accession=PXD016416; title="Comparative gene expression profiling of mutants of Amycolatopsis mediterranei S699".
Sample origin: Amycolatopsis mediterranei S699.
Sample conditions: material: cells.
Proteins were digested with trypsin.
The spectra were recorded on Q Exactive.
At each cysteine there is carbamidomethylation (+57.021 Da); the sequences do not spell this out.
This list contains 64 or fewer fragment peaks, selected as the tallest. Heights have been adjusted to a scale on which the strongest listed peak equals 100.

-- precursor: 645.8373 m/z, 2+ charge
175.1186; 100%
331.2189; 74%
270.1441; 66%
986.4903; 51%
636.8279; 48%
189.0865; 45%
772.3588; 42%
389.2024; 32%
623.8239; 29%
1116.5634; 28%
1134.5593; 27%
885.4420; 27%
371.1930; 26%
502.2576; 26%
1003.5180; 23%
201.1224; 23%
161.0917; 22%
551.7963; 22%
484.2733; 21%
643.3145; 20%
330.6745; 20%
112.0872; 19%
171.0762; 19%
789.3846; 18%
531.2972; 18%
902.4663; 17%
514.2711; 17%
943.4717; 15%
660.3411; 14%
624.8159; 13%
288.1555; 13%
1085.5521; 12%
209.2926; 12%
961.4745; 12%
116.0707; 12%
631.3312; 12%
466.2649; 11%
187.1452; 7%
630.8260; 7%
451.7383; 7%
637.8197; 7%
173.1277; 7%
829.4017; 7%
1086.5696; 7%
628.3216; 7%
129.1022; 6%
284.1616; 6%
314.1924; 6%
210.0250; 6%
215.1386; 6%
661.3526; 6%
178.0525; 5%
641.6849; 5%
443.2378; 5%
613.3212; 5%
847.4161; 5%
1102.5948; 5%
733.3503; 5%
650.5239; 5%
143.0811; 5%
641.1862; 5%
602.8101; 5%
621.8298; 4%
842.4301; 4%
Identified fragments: 175.1186 = y(1); 331.2189 = y(2); 531.2972 = y(4); 660.3411 = y(5); 330.6745 = y(5)^2+; 789.3846 = y(6); 902.4663 = y(7); 451.7383 = y(7)^2+; 1003.5180 = y(8); 502.2576 = y(8)^2+; 551.7963 = y(9)^2+; 189.0865 = b(2); 288.1555 = b(3); 389.2024 = b(4); 631.3312 = b(6); 314.1924 = y(2)-NH3; 443.2378 = y(3)-NH3; 514.2711 = y(4)-NH3; 643.3145 = y(5)-NH3; 772.3588 = y(6)-NH3; 885.4420 = y(7)-NH3; 986.4903 = y(8)-NH3; 1085.5521 = y(9)-NH3; 171.0762 = b(2)-H2O; 270.1441 = b(3)-H2O; 371.1930 = b(4)-H2O; 484.2733 = b(5)-H2O; 613.3212 = b(6)-H2O; 161.0917 = a(2); 636.8279 = prec-H2O^2+; 173.1277 = internal TV-CO; 187.1452 = internal TL-CO; 201.1224 = internal TV; 215.1386 = internal TL; 112.0872 = imm(R-NH3)
Candidate: STVTLEEAERR
Probability correct: 99%
Calculated mass: 1289.6575 Da
Matched intensity: 77%
Cleavages seen: 8 of 10
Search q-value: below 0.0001
Protein: Oligoribonuclease (RAM_36335, A0A9R0P3T5)
Location: 64-74
Taxon: Amycolatopsis mediterranei
Observed mass: 1289.660 Da